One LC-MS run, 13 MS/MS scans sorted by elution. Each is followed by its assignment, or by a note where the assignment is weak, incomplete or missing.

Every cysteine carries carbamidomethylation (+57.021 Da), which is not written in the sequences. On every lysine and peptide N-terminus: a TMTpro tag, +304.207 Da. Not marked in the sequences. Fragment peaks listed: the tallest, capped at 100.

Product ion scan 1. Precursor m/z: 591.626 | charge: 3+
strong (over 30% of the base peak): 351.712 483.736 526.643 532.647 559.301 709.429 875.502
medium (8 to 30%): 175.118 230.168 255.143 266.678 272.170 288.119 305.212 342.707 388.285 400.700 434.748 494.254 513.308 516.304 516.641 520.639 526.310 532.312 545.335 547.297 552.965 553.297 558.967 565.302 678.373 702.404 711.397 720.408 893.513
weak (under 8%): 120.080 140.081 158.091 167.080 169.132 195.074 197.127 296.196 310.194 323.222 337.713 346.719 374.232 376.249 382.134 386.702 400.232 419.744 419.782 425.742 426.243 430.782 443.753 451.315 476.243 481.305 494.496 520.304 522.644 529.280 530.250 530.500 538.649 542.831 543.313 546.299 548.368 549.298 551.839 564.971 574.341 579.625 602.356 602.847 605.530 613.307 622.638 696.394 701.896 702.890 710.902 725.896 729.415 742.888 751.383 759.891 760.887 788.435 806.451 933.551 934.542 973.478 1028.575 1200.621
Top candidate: ARST[Phospho]PS[Phospho]PVLQPR
Probability correct: 98%
Modified residues: phosphorylation on T4 and phosphorylation on S6
Explained intensity: 38%
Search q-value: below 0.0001
From protein: Histone-lysine N-methyltransferase, H3 lysine-79 specific (DOT1L, Q8TEK3)
Location: 897-908
Explained peaks: y1-NH3 158.09; y1 175.12; y2-NH3 255.14; b2²⁺ 266.68; y2 272.17; intact tag 305.21; b3²⁺ 310.19; b4-H3PO4²⁺ 351.71; b1 376.25; y3 400.23; b4²⁺ 400.70; b6-H3PO4²⁺ 483.74; y4 513.31; parent-H3PO4³⁺ 558.97; b3-NH3 602.36; y6 709.43; y8-H3PO4 875.50; y8 973.48

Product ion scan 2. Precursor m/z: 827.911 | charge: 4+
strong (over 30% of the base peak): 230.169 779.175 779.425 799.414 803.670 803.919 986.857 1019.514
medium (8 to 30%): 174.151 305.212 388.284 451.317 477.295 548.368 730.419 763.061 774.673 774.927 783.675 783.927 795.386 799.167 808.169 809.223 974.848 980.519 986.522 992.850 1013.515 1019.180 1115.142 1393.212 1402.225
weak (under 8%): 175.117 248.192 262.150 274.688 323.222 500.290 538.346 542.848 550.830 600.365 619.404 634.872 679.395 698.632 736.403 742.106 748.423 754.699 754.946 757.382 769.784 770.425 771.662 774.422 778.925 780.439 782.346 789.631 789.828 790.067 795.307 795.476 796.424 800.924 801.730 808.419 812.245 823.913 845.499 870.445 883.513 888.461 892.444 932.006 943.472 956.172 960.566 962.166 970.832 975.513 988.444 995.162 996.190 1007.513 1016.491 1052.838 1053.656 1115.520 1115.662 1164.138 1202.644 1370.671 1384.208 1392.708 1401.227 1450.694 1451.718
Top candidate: SKEFVS[Phospho]S[Phospho]DESSSGENKSK
Probability correct: 65%
Also possible: SKEFVS[Phospho]SDES[Phospho]SSGENKSK (prob. 10%); SKEFVS[Phospho]SDESS[Phospho]SGENKSK (prob. 10%)
The site of the modification is ambiguous.
From protein: FACT complex subunit SSRP1 (SSRP1, Q08945)
Location: 662-679
Explained peaks under the best match: intact tag 305.21; y1 451.32; b3²⁺ 477.30; y2 538.35; y4²⁺ 542.85; b4²⁺ 550.83; b5²⁺ 600.37; b6-H3PO4²⁺ 634.87; y7²⁺ 679.40; y11²⁺ 888.46; y17-NH3²⁺ 1450.69

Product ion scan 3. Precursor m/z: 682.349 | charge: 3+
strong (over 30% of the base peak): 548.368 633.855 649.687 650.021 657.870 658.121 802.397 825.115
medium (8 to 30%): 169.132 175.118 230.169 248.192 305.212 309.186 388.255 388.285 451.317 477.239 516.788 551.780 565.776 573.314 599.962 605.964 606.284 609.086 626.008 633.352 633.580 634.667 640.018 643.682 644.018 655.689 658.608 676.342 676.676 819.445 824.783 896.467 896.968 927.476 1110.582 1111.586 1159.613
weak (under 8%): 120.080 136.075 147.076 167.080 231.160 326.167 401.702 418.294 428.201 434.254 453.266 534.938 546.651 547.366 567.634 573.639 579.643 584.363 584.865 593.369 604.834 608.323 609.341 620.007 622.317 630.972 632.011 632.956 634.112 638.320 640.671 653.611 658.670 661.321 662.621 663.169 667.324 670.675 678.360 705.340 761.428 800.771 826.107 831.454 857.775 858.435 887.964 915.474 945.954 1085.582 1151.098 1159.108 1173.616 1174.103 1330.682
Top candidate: RSS[Phospho]GTSGLLPVEQSSR
Probability correct: 75%
Also possible: RS[Phospho]SGTSGLLPVEQSSR (prob. 20%)
The site of the modification is ambiguous.
From protein: cGMP-inhibited 3',5'-cyclic phosphodiesterase 3B (PDE3B, Q13370)
Location: 440-455
Explained peaks under the best match: y1 175.12; b1²⁺ 231.16; intact tag 305.21; b3-H3PO4²⁺ 309.19; y7²⁺ 401.70; b5-H2O²⁺ 428.20; y4 477.24; b8-H3PO4²⁺ 516.79; b8²⁺ 565.78; y5 606.28; b9²⁺ 622.32; parent-H3PO4³⁺ 649.69; parent-H3PO4³⁺ iso1 650.02; parent-H2O³⁺ 676.34; parent-NH3³⁺ 676.68; y6 705.34; y7 802.40; y8 915.47; y10 1085.58; y13 1330.68

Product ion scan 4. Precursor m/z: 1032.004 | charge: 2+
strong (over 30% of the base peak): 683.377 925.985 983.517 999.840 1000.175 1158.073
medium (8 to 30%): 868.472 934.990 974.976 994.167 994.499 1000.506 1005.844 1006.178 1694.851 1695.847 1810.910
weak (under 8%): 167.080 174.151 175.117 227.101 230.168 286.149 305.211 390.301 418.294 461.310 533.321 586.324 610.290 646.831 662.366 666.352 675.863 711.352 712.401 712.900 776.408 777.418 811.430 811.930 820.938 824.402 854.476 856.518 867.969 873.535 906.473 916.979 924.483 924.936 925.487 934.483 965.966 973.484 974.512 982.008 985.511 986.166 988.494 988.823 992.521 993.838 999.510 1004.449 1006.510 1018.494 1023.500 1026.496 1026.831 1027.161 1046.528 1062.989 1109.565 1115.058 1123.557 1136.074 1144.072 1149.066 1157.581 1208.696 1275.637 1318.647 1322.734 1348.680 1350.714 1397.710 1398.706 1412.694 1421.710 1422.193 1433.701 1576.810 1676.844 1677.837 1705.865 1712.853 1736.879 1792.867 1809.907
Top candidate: LDENKGGTES[Phospho]LDP
Probability correct: 85%
Modified residues: phosphorylation on S10
Explained intensity: 6%
From protein: Chromatin assembly factor 1 subunit B (CHAF1B, Q13112)
Location: 547-559
Explained peaks: intact tag 305.21; a1 390.30; b1 418.29; b2 533.32; b3 662.37; b8²⁺ 712.40; b8²⁺ iso1 712.90; b4 776.41; b10-H3PO4²⁺ 811.43; b11-H3PO4²⁺ 867.97; b11²⁺ 916.98; b12-H3PO4²⁺ 925.49; b12-NH3²⁺ 965.97; parent-NH3²⁺ 1023.50; b5 1208.70; b7 1322.73

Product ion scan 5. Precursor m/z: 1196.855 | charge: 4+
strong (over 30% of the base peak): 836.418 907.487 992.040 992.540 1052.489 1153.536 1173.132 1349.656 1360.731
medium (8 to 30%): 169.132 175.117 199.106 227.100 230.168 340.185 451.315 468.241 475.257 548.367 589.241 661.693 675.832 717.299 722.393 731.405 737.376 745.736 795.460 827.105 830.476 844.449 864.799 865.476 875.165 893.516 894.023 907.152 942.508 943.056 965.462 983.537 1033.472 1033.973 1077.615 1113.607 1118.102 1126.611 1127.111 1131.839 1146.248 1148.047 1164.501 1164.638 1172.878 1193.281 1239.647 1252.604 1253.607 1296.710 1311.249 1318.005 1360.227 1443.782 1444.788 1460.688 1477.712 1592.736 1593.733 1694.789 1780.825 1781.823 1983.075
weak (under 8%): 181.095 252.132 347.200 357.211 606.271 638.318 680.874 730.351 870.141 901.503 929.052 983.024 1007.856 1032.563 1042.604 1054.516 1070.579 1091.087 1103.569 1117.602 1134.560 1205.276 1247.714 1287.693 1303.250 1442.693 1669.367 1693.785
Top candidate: NRSS[Phospho]VKTPEPVVPTAPELQPSTSTDQPVTSEPTYQATR
Probability correct: 55%
Also possible: NRS[Phospho]SVKTPEPVVPTAPELQPSTSTDQPVTSEPTYQATR (prob. 40%)
The site of the modification is ambiguous.
From protein: Mediator of DNA damage checkpoint protein 1 (MDC1, Q14676)
Location: 1233-1270
Explained peaks under the best match: y1 175.12; int TP-H2O 181.10; int TP 199.11; int PE 227.10; int PEL 340.19; y3 347.20; int PELQ 468.24; y4 475.26; int PSTSTD 589.24; y5 638.32; b12³⁺ 661.69; b6²⁺ 680.87; b7-H2O²⁺ 722.39; y13-H2O²⁺ 730.35; b7²⁺ 731.41; b9-H3PO4²⁺ 795.46; b5-H3PO4 830.48; y7 836.42; b9²⁺ 844.45; b11-H3PO4²⁺ 893.52; b11-H3PO4²⁺ iso1 894.02; b19³⁺ 907.15; b19³⁺ iso1 907.49; b11²⁺ 942.51; b12-H3PO4²⁺ 943.06; y8 965.46; b12-H2O²⁺ 983.02; b12-NH3²⁺ 983.54; b12²⁺ 992.04; b12²⁺ iso1 992.54; y19²⁺ 1033.47; y19²⁺ iso1 1033.97; y9 1052.49; b15-H3PO4²⁺ 1077.62; b14²⁺ 1091.09; b15-H2O²⁺ 1117.60; b15-NH3²⁺ 1118.10; b15²⁺ 1126.61; b15²⁺ iso1 1127.11; y10 1153.54; b17²⁺ 1239.65; y11 1252.60; y11 iso1 1253.61; b18-NH3²⁺ 1287.69; b19-H3PO4²⁺ 1311.25; y12 1349.66; b19²⁺ 1360.23; b6 1360.73; y27-NH3²⁺ 1442.69; b7-H2O 1443.78; b7-H2O iso1 1444.79; y13-NH3 1460.69; y13 1477.71; y14 1592.74; y14 iso1 1593.73; b26-H3PO4²⁺ 1669.37; y15 1693.79; y15 iso1 1694.79; y16 1780.83; y16 iso1 1781.82; b12 1983.08

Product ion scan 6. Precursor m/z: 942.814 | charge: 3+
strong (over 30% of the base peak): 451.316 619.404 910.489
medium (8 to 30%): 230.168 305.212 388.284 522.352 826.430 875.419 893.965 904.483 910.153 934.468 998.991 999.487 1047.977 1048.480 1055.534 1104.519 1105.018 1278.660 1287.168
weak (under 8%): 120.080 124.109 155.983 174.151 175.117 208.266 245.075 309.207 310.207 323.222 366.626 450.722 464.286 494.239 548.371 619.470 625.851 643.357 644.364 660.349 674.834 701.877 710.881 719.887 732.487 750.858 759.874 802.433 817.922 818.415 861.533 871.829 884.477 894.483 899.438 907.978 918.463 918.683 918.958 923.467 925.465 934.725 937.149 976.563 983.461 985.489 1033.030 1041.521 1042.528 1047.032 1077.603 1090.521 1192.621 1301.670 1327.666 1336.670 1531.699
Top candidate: RRSDSTLFS[Phospho]TVDTDEIPAK
Probability correct: 60%
Also possible: RRSDSTLFST[Phospho]VDTDEIPAK (prob. 25%); RRSDS[Phospho]TLFSTVDTDEIPAK (prob. 5%)
The site of the modification is ambiguous.
From protein: Sentrin-specific protease 2 (SENP2, Q9HC62)
Location: 30-48
Explained peaks under the best match: Imm-F 120.08; int DE 245.08; intact tag 305.21; b2²⁺ 309.21; y3²⁺ 310.21; y1 451.32; y2 522.35; y3 619.40; y4 732.49; b12-H3PO4²⁺ 826.43; y5 861.53; b12²⁺ 875.42; parent-H3PO4³⁺ 910.15; parent-H3PO4³⁺ iso1 910.49; b14-H3PO4²⁺ 934.47; y6 976.56; b14²⁺ 983.46; b15-H3PO4²⁺ 998.99; b15-H3PO4²⁺ iso1 999.49; b15²⁺ 1047.98; b15²⁺ iso1 1048.48; b16-H3PO4²⁺ 1055.53; y7 1077.60; b16²⁺ 1104.52; b16²⁺ iso1 1105.02; y8 1192.62

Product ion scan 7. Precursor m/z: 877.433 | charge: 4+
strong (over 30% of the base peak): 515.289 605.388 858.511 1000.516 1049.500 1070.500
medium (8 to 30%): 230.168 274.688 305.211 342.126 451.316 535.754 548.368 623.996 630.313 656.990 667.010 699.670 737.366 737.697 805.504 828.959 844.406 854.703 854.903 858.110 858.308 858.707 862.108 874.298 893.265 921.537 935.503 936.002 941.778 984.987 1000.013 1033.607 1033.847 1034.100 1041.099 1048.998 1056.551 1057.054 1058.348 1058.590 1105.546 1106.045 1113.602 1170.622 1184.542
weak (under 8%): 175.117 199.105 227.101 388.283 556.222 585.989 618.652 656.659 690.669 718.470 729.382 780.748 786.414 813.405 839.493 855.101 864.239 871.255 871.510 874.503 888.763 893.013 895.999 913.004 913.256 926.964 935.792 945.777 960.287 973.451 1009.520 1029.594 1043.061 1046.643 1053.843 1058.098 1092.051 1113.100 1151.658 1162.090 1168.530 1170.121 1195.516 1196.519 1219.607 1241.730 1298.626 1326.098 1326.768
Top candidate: KNSRVTFS[Phospho]EDDEIINPEDVDPSVGR
Probability correct: 40%
Also possible: KNS[Phospho]RVTFSEDDEIINPEDVDPSVGR (prob. 35%); KNSRVT[Phospho]FSEDDEIINPEDVDPSVGR (prob. 20%)
The site of the modification is ambiguous.
Explained peaks under the best match: y1 175.12; intact tag 305.21; int PED 342.13; y5 515.29; y10²⁺ 535.75; int PEDVD 556.22; y6 630.31; b11³⁺ 656.66; b11³⁺ iso1 656.99; b12³⁺ 699.67; y7 729.38; b13³⁺ 737.37; b13³⁺ iso1 737.70; y8 844.41; b10²⁺ 926.96; b11-H3PO4²⁺ 935.50; b11-H3PO4²⁺ iso1 936.00; y9 973.45; b12-H3PO4²⁺ 1000.01; b12-H3PO4²⁺ iso1 1000.52; b12²⁺ 1049.00; b12²⁺ iso1 1049.50; b13-H3PO4²⁺ 1056.55; b13-H3PO4²⁺ iso1 1057.05; y10 1070.50; b13²⁺ 1105.55; b13²⁺ iso1 1106.05; b14-H3PO4²⁺ 1113.10; b14-H3PO4²⁺ iso1 1113.60; b14²⁺ 1162.09; b15-H3PO4²⁺ 1170.12; b15-H3PO4²⁺ iso1 1170.62; y11 1184.54

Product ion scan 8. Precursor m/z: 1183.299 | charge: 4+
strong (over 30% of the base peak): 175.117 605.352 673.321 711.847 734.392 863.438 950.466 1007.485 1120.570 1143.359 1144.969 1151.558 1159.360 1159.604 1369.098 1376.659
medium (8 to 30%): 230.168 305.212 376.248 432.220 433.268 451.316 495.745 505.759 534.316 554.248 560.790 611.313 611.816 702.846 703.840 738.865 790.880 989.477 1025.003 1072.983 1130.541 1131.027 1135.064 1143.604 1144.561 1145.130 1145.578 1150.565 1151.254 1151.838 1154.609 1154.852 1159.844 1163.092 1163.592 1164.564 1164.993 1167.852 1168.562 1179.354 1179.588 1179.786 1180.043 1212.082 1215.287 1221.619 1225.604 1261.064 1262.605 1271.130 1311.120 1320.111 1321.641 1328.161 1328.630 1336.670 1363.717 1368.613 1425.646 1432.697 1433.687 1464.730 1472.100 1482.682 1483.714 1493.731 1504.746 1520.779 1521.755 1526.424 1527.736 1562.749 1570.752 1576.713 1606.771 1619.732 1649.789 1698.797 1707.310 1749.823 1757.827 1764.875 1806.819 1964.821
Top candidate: QTAEESGITNSASSTLLSEYNVTNNSVALRT[Phospho]PRT[Phospho]PASQDR
Probability correct: 40%
Also possible: QTAEESGITNSASSTLLSEY[Phospho]NVTNNSVALRTPRT[Phospho]PASQDR (prob. 5%); QTAEESGITNSASSTLLSEYNVTNNS[Phospho]VALRTPRT[Phospho]PASQDR (prob. 5%)
The site of the modification is ambiguous.
Explained peaks under the best match: y1 175.12; intact tag 305.21; b1 433.27; b2 534.32; y9²⁺ 554.25; b3 605.35; y6 673.32; b4 734.39; b5 863.44; b6 950.47; b7-H2O 989.48; b7 1007.49; b8 1120.57; b9 1221.62; y23²⁺ 1368.61; y25-H3PO4²⁺ 1432.70; b12 1493.73; b13-H2O 1562.75; b14-H2O 1649.79

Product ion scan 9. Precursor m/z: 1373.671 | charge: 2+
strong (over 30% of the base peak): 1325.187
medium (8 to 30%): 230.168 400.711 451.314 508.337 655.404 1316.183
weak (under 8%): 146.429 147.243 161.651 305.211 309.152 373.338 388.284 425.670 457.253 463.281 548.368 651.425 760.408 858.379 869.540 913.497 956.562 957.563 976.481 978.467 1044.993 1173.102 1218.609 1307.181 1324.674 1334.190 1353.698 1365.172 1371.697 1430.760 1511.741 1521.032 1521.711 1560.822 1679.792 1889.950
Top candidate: GTLS[Phospho]DSEIETNSATSTIFGK
Probability correct: 80%
Also possible: GTLSDS[Phospho]EIETNSATSTIFGK (prob. 5%)
The site of the modification is ambiguous.
From protein: MAP kinase-activating death domain protein (MADD, Q8WXG6)
Location: 1236-1255
Explained peaks under the best match: intact tag 305.21; y1 451.31; b2 463.28; y2 508.34; a3 548.37; y3 655.40; b5-H3PO4 760.41; b5 858.38; y5 869.54; y6 956.56; b7-H3PO4 976.48; b9-H3PO4 1218.61; parent-H3PO4²⁺ 1324.67; parent-NH3²⁺ 1365.17; y11 1430.76

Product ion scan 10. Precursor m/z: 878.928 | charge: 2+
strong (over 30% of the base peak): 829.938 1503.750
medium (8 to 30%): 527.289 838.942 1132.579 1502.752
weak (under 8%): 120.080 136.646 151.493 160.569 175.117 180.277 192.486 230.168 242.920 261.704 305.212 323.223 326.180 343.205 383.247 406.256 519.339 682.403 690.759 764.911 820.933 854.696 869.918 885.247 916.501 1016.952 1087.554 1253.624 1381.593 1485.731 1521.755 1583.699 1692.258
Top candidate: TLYSFFS[Phospho]PSPAR
Probability correct: 98%
Modified residues: phosphorylation on S7
Explained intensity: 56%
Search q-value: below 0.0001
From protein: Uracil-DNA glycosylase (UNG, P13051)
Location: 6-17
Explained peaks: Imm-F 120.08; y1 175.12; intact tag 305.21; y3-NH3 326.18; y3 343.21; b1 406.26; b2 519.34; y5 527.29; b3 682.40; parent-H3PO4²⁺ 829.94; parent-H2O²⁺ 869.92; b5 916.50; b7-H3PO4 1132.58; y11-H3PO4 1253.62

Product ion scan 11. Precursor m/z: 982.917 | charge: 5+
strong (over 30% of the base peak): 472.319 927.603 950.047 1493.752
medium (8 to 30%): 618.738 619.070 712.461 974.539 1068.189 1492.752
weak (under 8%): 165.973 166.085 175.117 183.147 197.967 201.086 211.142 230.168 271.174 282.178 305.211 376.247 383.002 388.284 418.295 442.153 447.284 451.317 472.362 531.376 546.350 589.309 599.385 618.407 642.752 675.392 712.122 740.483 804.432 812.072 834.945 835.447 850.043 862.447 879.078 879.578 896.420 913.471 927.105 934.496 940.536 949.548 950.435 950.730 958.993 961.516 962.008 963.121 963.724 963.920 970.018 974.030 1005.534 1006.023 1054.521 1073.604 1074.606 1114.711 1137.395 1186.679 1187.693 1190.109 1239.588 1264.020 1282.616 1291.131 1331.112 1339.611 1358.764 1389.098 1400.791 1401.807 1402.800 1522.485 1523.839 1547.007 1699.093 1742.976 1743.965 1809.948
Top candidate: ILSSMGNDDKSS[Phospho]IAGS[Phospho]EDAEPLAPPIKPIKPVTR
Probability correct: 30%
Also possible: ILSS[Phospho]MGNDDKSSIAGS[Phospho]EDAEPLAPPIKPIKPVTR (prob. 25%); ILSSMGNDDKS[Phospho]SIAGS[Phospho]EDAEPLAPPIKPIKPVTR (prob. 25%)
The site of the modification is ambiguous.
Explained peaks under the best match: y1 175.12; int PLA 282.18; intact tag 305.21; b1 418.30; b2 531.38; b3 618.41; y11³⁺ 618.74; y11³⁺ iso1 619.07; y14³⁺ 712.46; b10²⁺ 835.45; y10²⁺ 879.08; y10²⁺ iso1 879.58; b12-H3PO4²⁺ 913.47; y11²⁺ 927.60; y12²⁺ 963.12; b13-H3PO4²⁺ 970.02; b14-H3PO4²⁺ 1005.53; b14²⁺ 1054.52; y14²⁺ 1068.19; y7 1114.71; b18-H3PO4²⁺ 1239.59; b20-H3PO4²⁺ 1339.61; y8 1547.01

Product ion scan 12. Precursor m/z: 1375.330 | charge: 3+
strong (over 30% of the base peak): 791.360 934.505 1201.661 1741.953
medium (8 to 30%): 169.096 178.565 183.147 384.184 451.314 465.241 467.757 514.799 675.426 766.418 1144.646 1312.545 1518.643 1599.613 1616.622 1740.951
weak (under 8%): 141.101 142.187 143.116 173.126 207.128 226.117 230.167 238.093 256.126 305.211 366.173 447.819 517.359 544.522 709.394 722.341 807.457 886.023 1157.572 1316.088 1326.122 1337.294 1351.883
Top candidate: CGEAS[Phospho]PPSAACGSPASQLVATPSLELGPIPAGEEK
Probability correct: 85%
Modified residues: phosphorylation on S5
Explained intensity: 70%
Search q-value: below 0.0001
From protein: Microtubule-associated protein 1S (MAP1S, Q66K74)
Location: 588-622
Explained peaks: int PA-CO 141.10; int PA 169.10; int PAG 226.12; int PSA 256.13; intact tag 305.21; int PASQ 384.18; y1 451.31; b1 465.24; y6²⁺ 467.76; y3 709.39; b4 722.34; y4 766.42; b5-H3PO4 791.36; y6 934.51; y8 1144.65; y9 1201.66; b10 1312.55; b13-H3PO4 1518.64; b13 1616.62; y14 1740.95; y14 iso1 1741.95

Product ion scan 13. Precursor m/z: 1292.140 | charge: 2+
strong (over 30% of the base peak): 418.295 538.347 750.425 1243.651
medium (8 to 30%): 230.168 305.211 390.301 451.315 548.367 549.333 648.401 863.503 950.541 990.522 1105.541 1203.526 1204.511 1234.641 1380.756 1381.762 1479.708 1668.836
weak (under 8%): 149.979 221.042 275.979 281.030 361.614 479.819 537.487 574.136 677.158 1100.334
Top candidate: IMVGS[Phospho]TDDPSVFSLPDSK
Probability correct: 70%
Also possible: IMVGST[Phospho]DDPSVFSLPDSK (prob. 30%)
The site of the modification is ambiguous.
Explained peaks under the best match: intact tag 305.21; a1 390.30; b1 418.30; y1 451.32; y2 538.35; b2 549.33; b3 648.40; y4 750.43; y5 863.50; y6 950.54; b7-H3PO4 990.52; b8-H3PO4 1105.54; b8 1203.53; y10 1380.76; y10 iso1 1381.76

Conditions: Species listed for the study: Homo sapiens and Bos taurus. Tryptic digests labelled with TMTpro, quenched/treated with Tris, hydroxylamine or methylamine (or methanol, ammonium hydroxide for protein mix, 3 h); channels pooled and phosphopeptides enriched with magnetic Zr IMAC beads; LC-MS/MS on Orbitrap Ascend. Sample conditions: strain: Expi293; material: cell line tryptic peptides; treatment: pooled quench conditions; extract: phosphopeptide enriched (Zr IMAC); pooled channels: Tris, hydroxylamine, methylamine quench. Proteins were subjected to digestion with trypsin. The instrument was Orbitrap Ascend, and the fragmentation method was HCD.